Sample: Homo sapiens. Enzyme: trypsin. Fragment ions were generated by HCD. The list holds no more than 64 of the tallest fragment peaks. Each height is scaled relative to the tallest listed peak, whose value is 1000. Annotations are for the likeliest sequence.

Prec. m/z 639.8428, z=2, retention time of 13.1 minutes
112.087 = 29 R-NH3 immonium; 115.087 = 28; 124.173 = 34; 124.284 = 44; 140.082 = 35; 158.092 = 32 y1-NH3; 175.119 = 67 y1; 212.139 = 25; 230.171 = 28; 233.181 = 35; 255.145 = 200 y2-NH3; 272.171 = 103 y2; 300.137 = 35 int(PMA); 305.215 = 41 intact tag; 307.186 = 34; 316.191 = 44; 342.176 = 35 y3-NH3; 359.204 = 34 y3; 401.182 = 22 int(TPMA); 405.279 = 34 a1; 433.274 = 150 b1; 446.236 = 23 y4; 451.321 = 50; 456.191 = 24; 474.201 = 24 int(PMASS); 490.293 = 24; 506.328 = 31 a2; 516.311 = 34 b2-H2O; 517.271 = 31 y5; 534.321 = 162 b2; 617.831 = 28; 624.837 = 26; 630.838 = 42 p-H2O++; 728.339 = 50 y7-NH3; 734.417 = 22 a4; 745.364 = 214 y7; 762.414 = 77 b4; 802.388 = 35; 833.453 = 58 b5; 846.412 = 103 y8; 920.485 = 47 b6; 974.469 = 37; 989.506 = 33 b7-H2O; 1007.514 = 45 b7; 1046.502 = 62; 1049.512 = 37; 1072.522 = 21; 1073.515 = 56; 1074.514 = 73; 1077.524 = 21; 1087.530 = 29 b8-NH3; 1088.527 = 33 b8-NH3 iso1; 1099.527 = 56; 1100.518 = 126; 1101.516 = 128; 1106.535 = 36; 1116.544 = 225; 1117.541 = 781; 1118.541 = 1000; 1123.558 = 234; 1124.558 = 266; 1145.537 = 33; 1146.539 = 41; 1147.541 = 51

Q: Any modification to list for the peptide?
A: Yes, a TMTpro tag on the N-terminus.

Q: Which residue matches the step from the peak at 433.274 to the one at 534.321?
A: The step is 101.047; threonine (T) has residue mass 101.048 and matches it.

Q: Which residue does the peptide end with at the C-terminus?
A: It is arginine (R).

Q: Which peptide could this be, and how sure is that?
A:
1) [TMTpro]-QTPMASSPR (confidence 99%)

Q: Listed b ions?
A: b1, b2, b4, b5, b6 and b7.

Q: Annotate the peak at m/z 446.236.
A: m/z 446.236 corresponds to y4, i.e. the last 4 residues (SSPR), charge 1+.

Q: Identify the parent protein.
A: Heterochromatin protein 1-binding protein 3 (HP1BP3, Q5SSJ5), residues 150 to 158.

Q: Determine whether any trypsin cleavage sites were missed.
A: None present.